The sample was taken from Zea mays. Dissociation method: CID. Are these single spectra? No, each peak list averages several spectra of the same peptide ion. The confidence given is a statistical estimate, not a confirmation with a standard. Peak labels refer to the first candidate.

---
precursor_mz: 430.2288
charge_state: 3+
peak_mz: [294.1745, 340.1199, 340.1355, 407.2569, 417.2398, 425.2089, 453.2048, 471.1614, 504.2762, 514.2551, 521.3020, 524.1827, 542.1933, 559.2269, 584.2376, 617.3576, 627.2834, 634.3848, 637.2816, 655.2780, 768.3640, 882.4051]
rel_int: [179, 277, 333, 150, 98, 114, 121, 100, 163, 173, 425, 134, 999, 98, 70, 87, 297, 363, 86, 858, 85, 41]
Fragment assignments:
- 294.1745: y2 +FK
- 407.2569: y3 +I
- 521.3020: y4 +N
- 634.3848: y5 +L
- 340.1355: b3 +AMH
- 542.1933: b5 +SD
- 655.2780: b6 +I
- 768.3640: b7 +L
- 882.4051: b8 +N
- 504.2762: y4-NH3
- 617.3576: y5-NH3
- 524.1827: b5-H2O
- 637.2816: b6-H2O
- 627.2834: a6
- 340.1199: int(HSD)
- 453.2048: int(HSDI)
- 471.1614: int(MHSD)
Rank 1: AMHSDILNIFK - high, 99%
PTMs: none; Chemical formula: C58H93N15O16S; Calculated mass: 1287.6645 Da